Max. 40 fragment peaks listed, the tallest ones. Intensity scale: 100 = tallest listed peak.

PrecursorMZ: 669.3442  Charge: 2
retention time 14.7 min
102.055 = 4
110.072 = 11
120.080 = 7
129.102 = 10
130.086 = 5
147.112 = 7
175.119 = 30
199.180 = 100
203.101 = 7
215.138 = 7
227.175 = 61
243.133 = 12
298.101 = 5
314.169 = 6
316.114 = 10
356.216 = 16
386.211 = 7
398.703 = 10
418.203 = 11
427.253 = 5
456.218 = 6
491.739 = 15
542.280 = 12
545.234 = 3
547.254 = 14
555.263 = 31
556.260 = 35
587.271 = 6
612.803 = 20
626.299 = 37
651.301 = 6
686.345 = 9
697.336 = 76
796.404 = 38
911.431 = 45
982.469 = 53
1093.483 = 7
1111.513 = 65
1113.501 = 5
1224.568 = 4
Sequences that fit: {"LLEADVAAHQDR": "almost certain"}
Error: +0.2 ppm
Matched intensity: 90%
Precursor neutral mass: 1336.674 Da
What each peak is:
102.055 = 4 (immonium E)
110.072 = 11 (immonium H)
120.080 = 7 (n/a)
129.102 = 10 (n/a)
130.086 = 5 (n/a)
147.112 = 7 (n/a)
175.119 = 30 (y1)
199.180 = 100 (a2)
203.101 = 7 (n/a)
215.138 = 7 (LE-CO internal)
227.175 = 61 (b2)
243.133 = 12 (LE internal)
298.101 = 5 (EAD-H2O internal)
314.169 = 6 (LEA internal)
316.114 = 10 (EAD internal)
356.216 = 16 (b3)
386.211 = 7 (n/a)
398.703 = 10 (y7++)
418.203 = 11 (y3)
427.253 = 5 (b4)
456.218 = 6 (y8++)
491.739 = 15 (y9++)
542.280 = 12 (b5)
545.234 = 3 (n/a)
547.254 = 14 (y10-H2O++)
555.263 = 31 (y4)
556.260 = 35 (y10++)
587.271 = 6 (n/a)
612.803 = 20 (y11++)
626.299 = 37 (y5)
651.301 = 6 (n/a)
686.345 = 9 (n/a)
697.336 = 76 (y6)
796.404 = 38 (y7)
911.431 = 45 (y8)
982.469 = 53 (y9)
1093.483 = 7 (n/a)
1111.513 = 65 (y10)
1113.501 = 5 (n/a)
1224.568 = 4 (n/a)

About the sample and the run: Material from Homo sapiens was analysed. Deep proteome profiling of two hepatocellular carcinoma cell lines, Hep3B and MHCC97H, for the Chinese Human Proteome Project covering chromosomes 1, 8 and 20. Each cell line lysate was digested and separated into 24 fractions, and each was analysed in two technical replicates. Sample conditions: run type: fraction series; strain: Hep3B; material: cells; health: hepatocellular carcinoma; method: Q Exactive, data-dependent LC-MS/MS; fraction: fraction 22. How were the ions fragmented? By HCD.